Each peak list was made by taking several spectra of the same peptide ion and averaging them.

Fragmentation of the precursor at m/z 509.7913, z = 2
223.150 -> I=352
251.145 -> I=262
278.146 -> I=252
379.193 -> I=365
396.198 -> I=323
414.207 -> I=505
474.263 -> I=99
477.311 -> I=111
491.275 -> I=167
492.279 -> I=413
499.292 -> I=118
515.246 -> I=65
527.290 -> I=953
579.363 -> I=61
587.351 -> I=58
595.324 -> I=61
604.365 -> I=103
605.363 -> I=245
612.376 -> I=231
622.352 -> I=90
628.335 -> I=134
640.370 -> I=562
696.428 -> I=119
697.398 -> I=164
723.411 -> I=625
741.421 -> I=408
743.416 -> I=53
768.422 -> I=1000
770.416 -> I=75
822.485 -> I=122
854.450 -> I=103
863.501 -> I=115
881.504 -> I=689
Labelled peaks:
m/z 278.146: y2
m/z 379.193: y3
m/z 492.279: y4
m/z 605.363: y5
m/z 768.422: y6
m/z 881.504: y7
m/z 251.145: b2
m/z 414.207: b3
m/z 527.290: b4
m/z 640.370: b5
m/z 741.421: b6
m/z 474.263: y4-H2O
m/z 587.351: y5-H2O
m/z 863.501: y7-H2O
m/z 396.198: b3-H2O
m/z 622.352: b5-H2O
m/z 723.411: b6-H2O
m/z 854.450: b7-H2O
m/z 223.150: a2
m/z 499.292: a4
m/z 612.376: a5
m/z 491.275: internal-YLLT
Best candidate: HLYLLTMK
Confidence: 99%
Not ruled out: none
Calculated monoisotopic mass: 1017.5681 Da
Order taken from the database: M7-K8

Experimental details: Derived from Zea mays. Fragmentation = CID.